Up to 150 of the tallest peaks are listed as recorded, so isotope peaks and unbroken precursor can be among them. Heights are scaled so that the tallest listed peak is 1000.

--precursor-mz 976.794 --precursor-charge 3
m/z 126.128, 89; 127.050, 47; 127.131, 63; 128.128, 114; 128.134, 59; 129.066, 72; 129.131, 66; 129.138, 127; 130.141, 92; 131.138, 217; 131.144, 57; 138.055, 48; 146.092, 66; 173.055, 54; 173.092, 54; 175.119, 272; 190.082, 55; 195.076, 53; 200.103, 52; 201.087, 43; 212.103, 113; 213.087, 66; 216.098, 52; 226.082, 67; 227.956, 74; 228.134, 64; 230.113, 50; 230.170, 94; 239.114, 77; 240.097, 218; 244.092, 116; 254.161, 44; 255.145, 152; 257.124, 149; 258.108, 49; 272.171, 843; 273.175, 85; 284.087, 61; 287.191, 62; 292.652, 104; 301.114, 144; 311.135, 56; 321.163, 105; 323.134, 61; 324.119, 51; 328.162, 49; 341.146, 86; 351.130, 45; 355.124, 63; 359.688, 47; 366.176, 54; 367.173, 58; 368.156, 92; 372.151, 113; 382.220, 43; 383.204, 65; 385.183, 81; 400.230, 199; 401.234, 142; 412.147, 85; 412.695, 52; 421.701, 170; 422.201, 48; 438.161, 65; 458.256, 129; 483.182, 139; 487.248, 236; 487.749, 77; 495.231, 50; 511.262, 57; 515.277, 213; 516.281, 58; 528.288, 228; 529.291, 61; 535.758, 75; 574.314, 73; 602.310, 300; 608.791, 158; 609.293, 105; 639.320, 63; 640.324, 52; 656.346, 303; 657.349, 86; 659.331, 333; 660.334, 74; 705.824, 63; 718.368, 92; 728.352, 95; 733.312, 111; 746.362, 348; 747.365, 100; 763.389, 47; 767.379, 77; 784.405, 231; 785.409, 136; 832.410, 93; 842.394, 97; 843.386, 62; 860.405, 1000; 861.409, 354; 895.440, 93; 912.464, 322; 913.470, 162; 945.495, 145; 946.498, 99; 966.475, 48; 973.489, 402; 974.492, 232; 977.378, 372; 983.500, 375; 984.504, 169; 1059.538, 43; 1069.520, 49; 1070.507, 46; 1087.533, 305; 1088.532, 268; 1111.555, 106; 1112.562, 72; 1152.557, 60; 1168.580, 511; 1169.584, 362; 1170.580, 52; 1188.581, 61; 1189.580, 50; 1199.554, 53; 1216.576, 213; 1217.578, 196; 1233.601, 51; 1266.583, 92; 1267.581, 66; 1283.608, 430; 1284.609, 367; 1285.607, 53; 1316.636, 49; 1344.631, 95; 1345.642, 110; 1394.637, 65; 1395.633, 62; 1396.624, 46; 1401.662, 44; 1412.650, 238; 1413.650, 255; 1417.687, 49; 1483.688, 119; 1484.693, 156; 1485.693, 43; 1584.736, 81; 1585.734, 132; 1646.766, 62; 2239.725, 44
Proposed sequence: [+229.1629]-GGGGGSGSNLNEQTAEDGQAQQQQQPR [0.99]
Mods: a TMT 6/10/11-plex tag on the N-terminus
Formula: C112[13C]4H187N40[15N]O48
Calculated mass: 2927.3557 Da
Intensity explained: 81%
Bonds covered: 24 of 26
Precursor neutral mass: 2927.360 Da
What each peak is: tag reporter at 126.128 | tag reporter at 127.131 | tag reporter at 128.128 | tag reporter at 128.134 | tag reporter at 129.131 | tag reporter at 129.138 | tag reporter at 130.141 | tag reporter at 131.138 | tag reporter at 131.144 | internal-DG at 173.055 | internal-TA at 173.092 | y1 at 175.119 | internal-QA at 200.103 | internal-AE at 201.087 | internal-QT-H2O at 212.103 | internal-NE-CO at 216.098 | internal-NE-H2O at 226.082 | internal-NL at 228.134 | internal-QT at 230.113 | tag ion at 230.170 | internal-EQ-H2O at 240.097 | internal-NE at 244.092 | y2-H2O at 254.161 | y2-NH3 at 255.145 | internal-QQ at 257.124 | internal-EQ at 258.108 | y2 at 272.171 | y2 iso1 at 273.175 | b1 at 287.191 | internal-DGQ at 301.114 | internal-QAQ at 328.162 | internal-NEQ at 372.151 | y3-H2O at 382.220 | y3-NH3 at 383.204 | internal-QQQ at 385.183 | y3 at 400.230 | b4 at 458.256 | y4-NH3 at 511.262 | b5 at 515.277 | b5 iso1 at 516.281 | y4 at 528.288 | y4 iso1 at 529.291 | a6 at 574.314 | b6 at 602.310 | y5-NH3 at 639.320 | y5-NH3 iso1 at 640.324 | y5 at 656.346 | y5 iso1 at 657.349 | b7 at 659.331 | b7 iso1 at 660.334 | a8 at 718.368 | b8-H2O at 728.352 | b8 at 746.362 | b8 iso1 at 747.365 | y6-NH3 at 767.379 | y6 at 784.405 | y6 iso1 at 785.409 | a9 at 832.410 | b9-H2O at 842.394 | b9-NH3 at 843.386 | b9 at 860.405 | b9 iso1 at 861.409 | y7-NH3 at 895.440 | y7 at 912.464 | y7 iso1 at 913.470 | a10 at 945.495 | a10 iso1 at 946.498 | y8-NH3 at 966.475 | b10 at 973.489 | b10 iso1 at 974.492 | y8 at 983.500 | y8 iso1 at 984.504 | a11 at 1059.538 | b11-H2O at 1069.520 | b11-NH3 at 1070.507 | b11 at 1087.533 | b11 iso1 at 1088.532 | y9 at 1111.555 | y9 iso1 at 1112.562 | y10 at 1168.580 | y10 iso1 at 1169.584 | y10 iso2 at 1170.580 | a12 at 1188.581 | a12 iso1 at 1189.580 | b12-NH3 at 1199.554 | b12 at 1216.576 | b12 iso1 at 1217.578 | y11-NH3 at 1266.583 | y11-NH3 iso1 at 1267.581 | y11 at 1283.608 | y11 iso1 at 1284.609 | y11 iso2 at 1285.607 | a13 at 1316.636 | b13 at 1344.631 | b13 iso1 at 1345.642 | y12-H2O at 1394.637 | y12-H2O iso1 at 1395.633 | y12 at 1412.650 | y12 iso1 at 1413.650 | y13 at 1483.688 | y13 iso1 at 1484.693 | y13 iso2 at 1485.693 | y14 at 1584.736 | y14 iso1 at 1585.734

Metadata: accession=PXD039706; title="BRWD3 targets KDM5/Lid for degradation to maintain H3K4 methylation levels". Species of origin: Drosophila melanogaster. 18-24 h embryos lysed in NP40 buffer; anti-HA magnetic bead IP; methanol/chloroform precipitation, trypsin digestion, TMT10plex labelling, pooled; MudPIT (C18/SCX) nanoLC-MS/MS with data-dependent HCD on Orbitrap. Experimental condition: material: embryos; time: 18-24 h after egg laying; extract: anti-HA immunoprecipitation; mixed conditions: BRWD3-HA IP and Oregon-R control IP, 3 replicates each. The sample was digested using trypsin. Peptides were fragmented with HCD and the spectra were recorded on Orbitrap Fusion.